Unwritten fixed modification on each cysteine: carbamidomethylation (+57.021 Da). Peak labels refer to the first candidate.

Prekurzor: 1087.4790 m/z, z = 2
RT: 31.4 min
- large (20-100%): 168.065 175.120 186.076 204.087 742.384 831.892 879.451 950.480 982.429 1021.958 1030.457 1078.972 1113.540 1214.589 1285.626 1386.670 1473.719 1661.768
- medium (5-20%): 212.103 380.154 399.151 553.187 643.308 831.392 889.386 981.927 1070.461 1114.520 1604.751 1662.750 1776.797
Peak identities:
  175.120 y1
  742.384 y6
  879.451 y7
  950.480 y8
  1113.540 y9
  1214.589 y10
  1285.626 y11
  643.308 y11++
  1386.670 y12
  1473.719 y13
  1604.751 y14
  1661.768 y15
  831.392 y15++
  1776.797 y16
  981.927 y18++
  1030.457 y19++
  212.103 b2
  1021.958 y19-NH3++
  380.154 b4-H2O
  553.187 b6-NH3
  1078.972 parent-NH3++
  399.151 internal PGED
  831.892 y15++ isotope
Ranking:
#1 NPGEDGMSTATYAHSETHIR (confidence 0.99)
Modified residues: none
Molecular formula: C89H136N28O34S
Monoisotopic mass: 2172.9494 Da
Bond coverage: 14 of 19
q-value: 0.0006
Protein match: Fibrinogen C-terminal domain-containing protein (DPMN_008971, A0A9D4RXT6)
Residues: 39-58
Order not fixed by the main ion series: G3-E4, S15-I19

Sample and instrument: The sample analysed here came from Dreissena polymorpha. Enzyme used for proteolysis: trypsin. The peptides were measured on Q Exactive HF.